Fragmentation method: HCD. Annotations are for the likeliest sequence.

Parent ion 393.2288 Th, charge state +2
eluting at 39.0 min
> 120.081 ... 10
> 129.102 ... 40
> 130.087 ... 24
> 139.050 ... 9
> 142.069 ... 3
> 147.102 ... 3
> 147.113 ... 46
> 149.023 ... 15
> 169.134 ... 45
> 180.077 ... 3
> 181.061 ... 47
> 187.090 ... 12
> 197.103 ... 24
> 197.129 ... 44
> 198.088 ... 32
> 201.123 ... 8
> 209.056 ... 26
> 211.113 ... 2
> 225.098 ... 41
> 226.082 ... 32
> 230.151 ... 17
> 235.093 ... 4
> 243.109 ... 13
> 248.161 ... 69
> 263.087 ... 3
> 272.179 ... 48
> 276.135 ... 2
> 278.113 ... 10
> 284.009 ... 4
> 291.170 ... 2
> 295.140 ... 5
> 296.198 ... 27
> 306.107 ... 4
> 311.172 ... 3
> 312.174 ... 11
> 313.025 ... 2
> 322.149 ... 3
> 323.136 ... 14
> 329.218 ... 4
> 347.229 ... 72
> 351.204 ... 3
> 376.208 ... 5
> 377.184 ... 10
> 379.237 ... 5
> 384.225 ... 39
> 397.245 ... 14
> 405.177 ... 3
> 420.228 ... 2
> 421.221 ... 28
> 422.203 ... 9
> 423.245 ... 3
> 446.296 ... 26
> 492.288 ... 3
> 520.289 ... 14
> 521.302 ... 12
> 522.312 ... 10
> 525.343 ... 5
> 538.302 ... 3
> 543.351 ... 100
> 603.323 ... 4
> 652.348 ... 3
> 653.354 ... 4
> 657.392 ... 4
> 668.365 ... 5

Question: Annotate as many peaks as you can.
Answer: y1-H2O (129.102); y1-NH3 (130.087); y1 (147.113); internal-PV-CO (169.134); internal-PV (197.129); internal-VT (201.123); b2-H2O (225.098); b2-NH3 (226.082); y2-H2O (230.151); b2 (243.109); y2 (248.161); y5++ (272.179); internal-PVV (296.198); internal-NPV (311.172); b3-H2O (322.149); b3-NH3 (323.136); y3-H2O (329.218); y3 (347.229); p-H2O++ (384.225); internal-PVVT (397.245); b4-H2O (421.221); b4-NH3 (422.203); y4 (446.296); b5-H2O (520.289); y5-H2O (525.343); b5 (538.302); y5 (543.351); y6 (657.392)

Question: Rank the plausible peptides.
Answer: QNPVVTK [0.99]

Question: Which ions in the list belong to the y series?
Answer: y1, y2, y3, y4, y5 and y6.